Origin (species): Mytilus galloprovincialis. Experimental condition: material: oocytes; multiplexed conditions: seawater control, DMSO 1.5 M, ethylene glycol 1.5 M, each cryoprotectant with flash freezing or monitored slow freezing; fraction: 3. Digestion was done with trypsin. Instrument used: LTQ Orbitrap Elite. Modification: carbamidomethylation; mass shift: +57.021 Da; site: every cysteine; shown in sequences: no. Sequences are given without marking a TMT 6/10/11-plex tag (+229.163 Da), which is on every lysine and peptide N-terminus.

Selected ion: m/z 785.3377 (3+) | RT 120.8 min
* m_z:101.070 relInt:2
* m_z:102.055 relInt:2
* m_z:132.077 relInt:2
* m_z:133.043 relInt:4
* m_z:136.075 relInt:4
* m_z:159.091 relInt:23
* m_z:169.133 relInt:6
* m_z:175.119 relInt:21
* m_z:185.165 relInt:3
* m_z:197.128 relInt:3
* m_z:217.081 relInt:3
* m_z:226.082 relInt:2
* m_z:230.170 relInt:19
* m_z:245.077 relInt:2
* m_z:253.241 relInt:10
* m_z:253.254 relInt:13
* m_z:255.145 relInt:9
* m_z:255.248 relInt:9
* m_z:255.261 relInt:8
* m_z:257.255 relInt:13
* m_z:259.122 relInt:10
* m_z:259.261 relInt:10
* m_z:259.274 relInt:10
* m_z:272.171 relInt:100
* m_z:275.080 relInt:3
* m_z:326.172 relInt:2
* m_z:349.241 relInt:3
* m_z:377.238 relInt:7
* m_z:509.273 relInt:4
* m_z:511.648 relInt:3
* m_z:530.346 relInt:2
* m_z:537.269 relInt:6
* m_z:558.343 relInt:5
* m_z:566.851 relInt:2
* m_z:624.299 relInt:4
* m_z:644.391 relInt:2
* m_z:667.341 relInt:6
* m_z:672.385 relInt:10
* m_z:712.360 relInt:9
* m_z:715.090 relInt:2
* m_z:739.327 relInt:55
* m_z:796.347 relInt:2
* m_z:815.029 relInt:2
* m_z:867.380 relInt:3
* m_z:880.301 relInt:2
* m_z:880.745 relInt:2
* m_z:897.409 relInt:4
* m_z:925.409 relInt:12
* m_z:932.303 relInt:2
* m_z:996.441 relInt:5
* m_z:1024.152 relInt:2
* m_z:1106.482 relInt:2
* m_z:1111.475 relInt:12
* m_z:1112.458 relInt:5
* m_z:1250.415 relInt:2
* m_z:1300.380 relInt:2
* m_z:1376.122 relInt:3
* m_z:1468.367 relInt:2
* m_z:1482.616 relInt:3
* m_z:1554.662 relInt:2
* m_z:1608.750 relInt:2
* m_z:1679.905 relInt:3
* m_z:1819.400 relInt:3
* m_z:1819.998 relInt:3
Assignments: 272.171 -> y2, 739.327 -> b4, 159.091 -> imm W, 175.119 -> y1, 230.170 -> tag ion, 1111.475 -> b7, 925.409 -> b5, 255.145 -> y2-17, 712.360 -> y6, 377.238 -> b1, 537.269 -> b2, 169.133 -> internal PV-28, 996.441 -> b6, 897.409 -> a5, 133.043 -> imm C(cam), 509.273 -> a2, 624.299 -> b3, 197.128 -> internal PV, 217.081 -> internal DE-28, 349.241 -> a1, 1482.616 -> b10, 275.080 -> internal NC, 245.077 -> internal DE, 101.070 -> imm Q, 326.172 -> internal PVE, 102.055 -> imm E
Likeliest peptide: FCSDWADEQNCPVEDPR
Confidence: 99%
Modifications: only the fixed ones; Chemical formula: C96[13C]4H145N26[15N]O35S2; Share of listed intensity explained: 65%; Species: Mytilus galloprovincialis